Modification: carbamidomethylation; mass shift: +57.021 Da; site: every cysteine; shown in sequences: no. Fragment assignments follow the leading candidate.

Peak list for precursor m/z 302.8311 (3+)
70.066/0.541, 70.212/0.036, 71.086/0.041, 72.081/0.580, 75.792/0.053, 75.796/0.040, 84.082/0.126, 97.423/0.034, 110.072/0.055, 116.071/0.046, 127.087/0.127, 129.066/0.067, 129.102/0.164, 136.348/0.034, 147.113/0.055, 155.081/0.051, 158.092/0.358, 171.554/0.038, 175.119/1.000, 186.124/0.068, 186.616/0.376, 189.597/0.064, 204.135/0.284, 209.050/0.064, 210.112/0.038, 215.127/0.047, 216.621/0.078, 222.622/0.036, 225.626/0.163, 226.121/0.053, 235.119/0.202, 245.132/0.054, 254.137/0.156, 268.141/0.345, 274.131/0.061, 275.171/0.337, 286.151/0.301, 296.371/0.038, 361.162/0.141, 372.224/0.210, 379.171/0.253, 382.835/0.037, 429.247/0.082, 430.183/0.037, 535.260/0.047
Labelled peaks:
70.066 immonium P
72.081 immonium V
84.082 immonium K-NH3
110.072 immonium H
127.087 internal-GP-CO
129.066 internal-AG
129.102 y1-H2O
147.113 y1
155.081 internal-GP
186.124 y2-H2O
186.616 y4^2
204.135 y2
215.127 y5^2
226.121 internal-GPA
235.119 b2
274.131 b3-H2O
275.171 y3
361.162 b4-H2O
372.224 y4
379.171 b4
429.247 y5
535.260 b6
Best candidate: PHGSVGPAGK
ID confidence: confident
Alternative assignments: none
Calculated monoisotopic mass: 905.4719 Da
Precursor mass error: -0.5 ppm
Matched intensity: 56%
Cleavages seen: 7 of 9
Protein: Collagen alpha-2(I) chain (Col1a2, Q01149)
Measured neutral mass: 905.471 Da
Cleavage: one end was not made by the enzyme

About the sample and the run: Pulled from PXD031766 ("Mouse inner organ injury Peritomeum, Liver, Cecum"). The sample was sourced from Mus musculus. Sample details: strain: C57BL/6J; genotype: wild type; material: peritoneum; site: distant wound; treatment: surface matrix labeling with NHS-biotin and distant injury; time: 24 hours post injury; extract: streptavidin pulldown of biotin-labeled matrix. Digestion of the proteins employed trypsin. Data were collected with HCD fragmentation on Q Exactive HF.